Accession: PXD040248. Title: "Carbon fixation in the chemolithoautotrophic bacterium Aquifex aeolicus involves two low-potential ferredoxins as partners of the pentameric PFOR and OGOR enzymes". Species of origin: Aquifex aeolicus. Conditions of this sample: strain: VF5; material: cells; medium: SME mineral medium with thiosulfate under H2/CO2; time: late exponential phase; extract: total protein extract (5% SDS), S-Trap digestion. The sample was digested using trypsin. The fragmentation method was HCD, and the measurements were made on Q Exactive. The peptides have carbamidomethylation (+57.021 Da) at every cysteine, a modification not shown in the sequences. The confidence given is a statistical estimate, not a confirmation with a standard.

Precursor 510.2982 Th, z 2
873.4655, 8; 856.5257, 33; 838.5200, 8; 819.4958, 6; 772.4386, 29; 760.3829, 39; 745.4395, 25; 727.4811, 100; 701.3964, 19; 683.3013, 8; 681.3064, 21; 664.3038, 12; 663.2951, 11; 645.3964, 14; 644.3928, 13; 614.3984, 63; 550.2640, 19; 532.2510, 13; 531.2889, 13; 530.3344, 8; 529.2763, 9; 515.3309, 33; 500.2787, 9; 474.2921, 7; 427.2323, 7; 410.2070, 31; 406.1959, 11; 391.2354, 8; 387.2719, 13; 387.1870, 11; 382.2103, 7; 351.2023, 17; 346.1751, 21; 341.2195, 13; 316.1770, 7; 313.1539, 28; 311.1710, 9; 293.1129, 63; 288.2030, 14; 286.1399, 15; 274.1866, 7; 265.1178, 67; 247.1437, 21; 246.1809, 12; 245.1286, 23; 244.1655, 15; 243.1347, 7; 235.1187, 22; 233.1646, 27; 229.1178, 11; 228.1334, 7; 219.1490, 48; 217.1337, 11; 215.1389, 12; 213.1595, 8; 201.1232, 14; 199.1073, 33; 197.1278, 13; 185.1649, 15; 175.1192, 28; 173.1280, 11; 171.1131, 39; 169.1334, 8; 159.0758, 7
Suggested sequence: YEIVQLVR 0.99
Elemental formula: C47H78N12O13; Calculated monoisotopic mass: 1018.5811 Da; Intensity explained: 35%; Cleavages seen: 7 of 7; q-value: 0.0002; From protein: Uncharacterized protein aq_054 (aq_054, O66466); Protein positions: 94-101; Neutral mass: 1018.582 Da
Annotation: y_1 175.1192, y_2 274.1866, y_3 387.2719, y_4 515.3309, y_5 614.3984, y_6 727.4811, y_7 856.5257, b_2 293.1129, b_3 406.1959, y_7-H2O 838.5200, a_2 265.1178, int. IVQ 341.2195
Looks chimeric with: FVAPNVFPK [z=2] - y_2 244.1655, b_2 247.1437, y_3 391.2354, b_5 529.2763, y_6 701.3964, y_7 772.4386